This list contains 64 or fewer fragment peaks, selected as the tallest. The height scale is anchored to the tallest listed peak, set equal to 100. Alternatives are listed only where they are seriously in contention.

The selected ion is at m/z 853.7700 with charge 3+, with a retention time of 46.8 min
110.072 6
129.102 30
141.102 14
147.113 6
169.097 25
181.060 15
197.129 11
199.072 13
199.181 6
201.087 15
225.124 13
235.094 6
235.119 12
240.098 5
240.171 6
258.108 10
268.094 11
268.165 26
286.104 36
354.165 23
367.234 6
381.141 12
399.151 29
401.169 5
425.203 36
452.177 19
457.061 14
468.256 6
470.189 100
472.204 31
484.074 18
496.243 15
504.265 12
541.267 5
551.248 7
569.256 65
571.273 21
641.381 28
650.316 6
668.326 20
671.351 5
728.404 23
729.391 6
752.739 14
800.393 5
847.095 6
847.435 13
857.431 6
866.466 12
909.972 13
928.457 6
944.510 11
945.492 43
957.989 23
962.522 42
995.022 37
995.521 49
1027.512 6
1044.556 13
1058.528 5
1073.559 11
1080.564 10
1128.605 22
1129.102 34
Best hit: (ac)-SSSPAVVASYLHEVQPHSPHFLK
How sure: 0.99
Other candidates: n/a
PTMs: acetylation on the N-terminus; Elemental formula: C117H175N31O34; Mass error: -1.4 ppm; Intensity explained: 46%; Cleavages seen: 11 of 22; Source protein: KN motif and ankyrin repeat domain-containing protein 4 (KANK4, Q5T7N3); Organism: Homo sapiens
Labelled peaks: imm. H 110.072; y1-18 129.102; y1 147.113; b2-18 199.072; int PAV 268.165; b3-18 286.104; int PAVV 367.234; b4 401.169; b5 472.204; b6 571.273; y5 641.381; y6 728.404; y20^3+ 752.739; y14^2+ 866.466; y15^2+ 909.972; y8-18 944.510; y16^2+ 945.492; y8 962.522; y17^2+ 995.022; y17^2+ 13C 995.521; y18^2+ 1044.556; y9-17 1073.559; y20^2+ 1128.605; y20^2+ 13C 1129.102

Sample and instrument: The sample analysed here came from Homo sapiens. The enzyme used for digestion was trypsin. Peptide fragmentation: HCD.